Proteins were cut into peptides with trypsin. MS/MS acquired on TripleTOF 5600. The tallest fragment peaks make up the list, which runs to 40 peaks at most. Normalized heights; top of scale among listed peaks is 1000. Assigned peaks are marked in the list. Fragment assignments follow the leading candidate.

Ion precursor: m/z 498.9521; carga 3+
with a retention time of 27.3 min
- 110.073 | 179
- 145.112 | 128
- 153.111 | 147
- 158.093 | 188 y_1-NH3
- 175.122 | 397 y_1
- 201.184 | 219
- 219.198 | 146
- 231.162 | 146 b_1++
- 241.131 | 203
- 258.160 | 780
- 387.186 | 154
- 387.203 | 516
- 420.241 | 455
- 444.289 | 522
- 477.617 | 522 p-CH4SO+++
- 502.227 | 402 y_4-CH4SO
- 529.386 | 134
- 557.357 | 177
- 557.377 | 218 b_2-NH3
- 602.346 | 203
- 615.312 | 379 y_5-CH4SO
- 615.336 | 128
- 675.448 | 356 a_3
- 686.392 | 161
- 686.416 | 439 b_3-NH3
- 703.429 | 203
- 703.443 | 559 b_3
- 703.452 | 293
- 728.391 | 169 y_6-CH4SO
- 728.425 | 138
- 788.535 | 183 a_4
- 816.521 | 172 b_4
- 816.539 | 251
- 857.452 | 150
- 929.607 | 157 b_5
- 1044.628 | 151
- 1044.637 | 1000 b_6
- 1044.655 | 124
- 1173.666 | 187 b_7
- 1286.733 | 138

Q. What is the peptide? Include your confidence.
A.
1) [iTRAQ8plex]-RLEILDEM[Oxidation]R, probability 0.90